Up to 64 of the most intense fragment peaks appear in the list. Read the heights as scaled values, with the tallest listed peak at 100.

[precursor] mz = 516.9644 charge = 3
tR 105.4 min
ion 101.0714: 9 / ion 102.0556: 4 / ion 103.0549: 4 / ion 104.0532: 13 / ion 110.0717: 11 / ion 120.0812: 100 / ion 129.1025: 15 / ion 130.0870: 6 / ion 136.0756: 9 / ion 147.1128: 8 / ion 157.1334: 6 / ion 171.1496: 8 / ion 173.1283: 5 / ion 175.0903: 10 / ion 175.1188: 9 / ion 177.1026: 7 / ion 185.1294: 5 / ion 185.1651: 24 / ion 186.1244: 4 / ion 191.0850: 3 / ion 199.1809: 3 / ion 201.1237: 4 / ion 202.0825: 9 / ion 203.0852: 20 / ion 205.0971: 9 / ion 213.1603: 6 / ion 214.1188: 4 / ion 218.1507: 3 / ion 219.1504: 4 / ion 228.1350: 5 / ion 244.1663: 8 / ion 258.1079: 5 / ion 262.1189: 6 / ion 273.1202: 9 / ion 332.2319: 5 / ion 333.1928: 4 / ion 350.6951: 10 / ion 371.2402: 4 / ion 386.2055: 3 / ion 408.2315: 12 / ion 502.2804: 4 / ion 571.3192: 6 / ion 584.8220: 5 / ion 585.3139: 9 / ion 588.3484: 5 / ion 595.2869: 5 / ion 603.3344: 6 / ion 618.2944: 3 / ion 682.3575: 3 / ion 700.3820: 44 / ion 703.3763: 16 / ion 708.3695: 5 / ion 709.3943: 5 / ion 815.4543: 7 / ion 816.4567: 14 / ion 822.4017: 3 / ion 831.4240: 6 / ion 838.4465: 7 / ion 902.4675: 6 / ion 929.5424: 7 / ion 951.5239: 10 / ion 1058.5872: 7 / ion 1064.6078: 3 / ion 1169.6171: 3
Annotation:
147.1128: y1
244.1663: y2
709.3943: y6
838.4465: y7
951.5239: y8
1064.6078: y9
408.2315: y11³⁺
213.1603: b2
129.1025: y1-H2O
130.0870: y1-NH3
603.3344: y11-NH3²⁺
185.1651: a2
102.0556: Imm-E
110.0717: Imm-H
Interpretation: VLNSAILETHNLPK 0.90
PTMs: none
Calculated mass: 1547.8671 Da
Explained intensity: 22%
Bonds covered: 8 of 13
Source protein: RAN binding protein 9 (A0A8V0Y811)
Position in protein: 405-418

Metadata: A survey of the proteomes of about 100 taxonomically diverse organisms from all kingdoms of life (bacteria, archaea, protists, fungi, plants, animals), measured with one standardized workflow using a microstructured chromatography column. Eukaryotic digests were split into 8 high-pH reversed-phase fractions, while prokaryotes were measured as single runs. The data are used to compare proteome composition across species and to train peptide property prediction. Sample details: organism: Gallus gallus; fraction: high-pH fraction 7. The digest was prepared with trypsin. Acquisition details: instrument Q Exactive, fragmentation HCD.